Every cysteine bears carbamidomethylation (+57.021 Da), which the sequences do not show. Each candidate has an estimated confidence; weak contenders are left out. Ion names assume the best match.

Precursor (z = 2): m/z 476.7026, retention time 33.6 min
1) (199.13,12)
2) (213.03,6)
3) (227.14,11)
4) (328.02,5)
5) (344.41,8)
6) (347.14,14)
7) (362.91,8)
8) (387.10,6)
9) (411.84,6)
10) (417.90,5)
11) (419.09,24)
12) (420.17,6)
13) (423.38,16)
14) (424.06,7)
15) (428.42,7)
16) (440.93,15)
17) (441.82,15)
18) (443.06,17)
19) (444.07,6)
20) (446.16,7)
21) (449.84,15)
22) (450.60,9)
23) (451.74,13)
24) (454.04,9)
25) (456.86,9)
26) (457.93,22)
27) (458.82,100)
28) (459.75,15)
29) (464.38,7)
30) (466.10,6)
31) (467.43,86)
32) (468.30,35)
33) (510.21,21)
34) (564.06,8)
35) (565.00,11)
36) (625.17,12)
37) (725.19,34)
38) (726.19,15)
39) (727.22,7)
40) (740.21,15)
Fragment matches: 347.14 [y3], 510.21 [y4], 625.17 [y5], 740.21 [y6], 419.09 [y7(2+)], 213.03 [b2], 328.02 [b3], 443.06 [b4], 467.43 [precursor-H2O(2+)], 444.07 [b4+i]
Rank 1: DPDDYTAR (0.99)
Molecular formula: C39H57N11O17; Calculated monoisotopic mass: 951.3934 Da; Cleavages seen: 5 of 7; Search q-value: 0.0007; Precursor neutral mass: 951.391 Da; Residues whose order the peaks leave open: T6-R8

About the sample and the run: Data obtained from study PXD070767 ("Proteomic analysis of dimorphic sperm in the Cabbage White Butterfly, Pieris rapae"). The specimen is from Pieris rapae rapae. The sample was digested using trypsin. Peptides were fragmented with CID and the spectra were recorded on Orbitrap Fusion Lumos. The fragment scans are low resolution (about ±0.5 m/z).